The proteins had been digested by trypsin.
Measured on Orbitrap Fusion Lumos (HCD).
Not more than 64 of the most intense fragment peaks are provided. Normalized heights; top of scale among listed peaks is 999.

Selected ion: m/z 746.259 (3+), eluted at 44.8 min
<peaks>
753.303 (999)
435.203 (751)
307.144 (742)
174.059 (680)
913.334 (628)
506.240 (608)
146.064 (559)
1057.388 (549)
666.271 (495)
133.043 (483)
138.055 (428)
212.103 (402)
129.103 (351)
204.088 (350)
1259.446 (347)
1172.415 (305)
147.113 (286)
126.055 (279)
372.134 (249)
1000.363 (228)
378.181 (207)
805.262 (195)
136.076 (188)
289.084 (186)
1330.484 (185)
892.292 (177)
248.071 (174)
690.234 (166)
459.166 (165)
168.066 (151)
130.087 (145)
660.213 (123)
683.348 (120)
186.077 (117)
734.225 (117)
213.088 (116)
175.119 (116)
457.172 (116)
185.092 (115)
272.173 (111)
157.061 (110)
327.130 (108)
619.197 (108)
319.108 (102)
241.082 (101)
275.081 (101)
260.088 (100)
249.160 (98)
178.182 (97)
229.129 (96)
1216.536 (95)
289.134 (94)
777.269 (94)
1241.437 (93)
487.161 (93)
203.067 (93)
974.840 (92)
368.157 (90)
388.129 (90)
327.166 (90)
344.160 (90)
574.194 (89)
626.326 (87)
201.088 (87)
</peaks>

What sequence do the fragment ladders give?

At charge 3+, a precursor m/z of 746.259 gives a neutral mass of 2235.755 Da.

Here is the y series, read from the C-terminus and starting from water plus a proton (19.018):
y1 147.113: +128.095 = K
y2 307.144: +160.031 = C(+57.02)
y3 378.181: +71.037 = A
y4 435.203: +57.022 = G
y5 506.240: +71.037 = A
y6 666.271: +160.031 = C(+57.02)
y7 753.303: +87.032 = S
y8 913.334: +160.031 = C(+57.02)
y9 1000.363: +87.029 = S
y10 1057.388: +57.025 = G
y11 1172.415: +115.027 = D
y12 1259.446: +87.031 = S
y13 1330.484: +71.038 = A
How far from the last y ion to MH+? 906.28 = an unresolved gap

Series: b; read from: N-terminus; start: a proton (1.007):
b1 174.059: +173.052 = M with the terminal +42.01
b2 289.084: +115.025 = D
b ion 660.213: +371.129 = an unresolved gap

Across the two ladders, b 660.213 to the complement of y 1330.484: 247.07 = possibly C(+57.02) + S

Together the steps give (ac)-MD[371.129][247.07]ASDGSC(cam)SC(cam)AGAC(cam)K, with each open stretch written as its mass.

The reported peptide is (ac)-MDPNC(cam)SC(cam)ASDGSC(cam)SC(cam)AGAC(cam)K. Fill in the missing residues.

371.129: PNC(cam), 371.126 by calculation
247.07: SC(cam), 247.063 by calculation
The whole peptide comes to 2235.742 Da, against 2235.755 measured.

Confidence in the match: almost certain
Peak annotations: [(147.113, "y1"), (307.144, "y2"), (378.181, "y3"), (435.203, "y4"), (506.240, "y5"), (666.271, "y6"), (753.303, "y7"), (913.334, "y8"), (457.172, "y8++"), (1000.363, "y9"), (1057.388, "y10"), (1172.415, "y11"), (1259.446, "y12"), (1330.484, "y13"), (974.840, "y18++"), (174.059, "b1"), (289.084, "b2"), (660.213, "b5"), (129.103, "y1-H2O"), (130.087, "y1-NH3"), (289.134, "y2-H2O"), (1241.437, "y12-H2O"), (146.064, "a1"), (185.092, "internal DP-CO"), (203.067, "internal SD"), (212.103, "internal PN"), (213.088, "internal DP"), (248.071, "internal C(cam)S"), (260.088, "internal SDG"), (275.081, "internal NC(cam)"), (319.108, "internal SC(cam)A"), (327.130, "internal DPN"), (372.134, "internal PNC(cam)"), (459.166, "internal PNC(cam)S"), (487.161, "internal DPNC(cam)"), (619.197, "internal PNC(cam)SC(cam)"), (690.234, "internal PNC(cam)SC(cam)A"), (133.043, "imm C(cam)")]